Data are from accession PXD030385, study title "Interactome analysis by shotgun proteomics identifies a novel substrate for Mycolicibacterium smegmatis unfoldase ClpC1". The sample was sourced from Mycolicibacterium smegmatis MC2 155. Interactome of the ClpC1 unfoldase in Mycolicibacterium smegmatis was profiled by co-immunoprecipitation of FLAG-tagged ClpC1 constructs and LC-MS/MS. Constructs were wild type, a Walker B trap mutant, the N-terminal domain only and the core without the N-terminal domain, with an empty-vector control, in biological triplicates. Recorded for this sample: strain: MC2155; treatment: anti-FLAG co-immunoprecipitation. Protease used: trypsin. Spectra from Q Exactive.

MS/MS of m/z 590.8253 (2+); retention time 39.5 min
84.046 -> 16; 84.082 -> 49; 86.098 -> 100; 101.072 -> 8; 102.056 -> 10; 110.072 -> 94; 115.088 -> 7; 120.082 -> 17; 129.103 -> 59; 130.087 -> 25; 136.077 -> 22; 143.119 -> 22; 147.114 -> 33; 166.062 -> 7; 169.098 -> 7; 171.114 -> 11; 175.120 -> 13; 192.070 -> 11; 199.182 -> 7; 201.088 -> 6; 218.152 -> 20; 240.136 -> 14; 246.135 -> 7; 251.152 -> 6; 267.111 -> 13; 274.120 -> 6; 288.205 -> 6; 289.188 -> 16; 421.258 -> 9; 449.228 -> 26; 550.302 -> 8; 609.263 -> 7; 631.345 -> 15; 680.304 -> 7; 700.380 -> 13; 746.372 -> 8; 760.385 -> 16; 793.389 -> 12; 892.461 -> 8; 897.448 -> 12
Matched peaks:
* 147.11 = y1 +K
* 218.15 = y2 +A
* 289.19 = y3 +A
* 631.35 = y7
* 760.39 = y8 +E
* 897.45 = y9 +H
* 449.23 = y9²⁺
* 171.11 = b2 +GL
* 421.26 = b4 +IH
* 550.30 = b5 +E
* 793.39 = b8 +GEG
* 892.46 = b9 +V
* 129.10 = y1-H2O
* 130.09 = y1-NH3
* 143.12 = a2
* 251.15 = IH internal
* 267.11 = HE internal
* 84.05 = Imm-E-H2O
* 84.08 = Imm-K-NH3
* 86.10 = Imm-L/I
* 102.06 = Imm-E
* 110.07 = Imm-H
Suggested sequence: GLIHEGEGVAAK 0.99
Theoretical neutral mass: 1179.6248 Da
Precursor mass error: +9.5 ppm
Intensity explained: 77%
Cleavages seen: 8 of 11
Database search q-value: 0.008
Protein match: ATP-dependent Clp protease ATP-binding subunit ClpC1 (clpC1, A0R574)
Organism: Mycolicibacterium smegmatis
Precursor neutral mass: 1179.636 Da
Peptide ends: one end was not made by the enzyme
Order taken from the database: G1-L2, G6-G8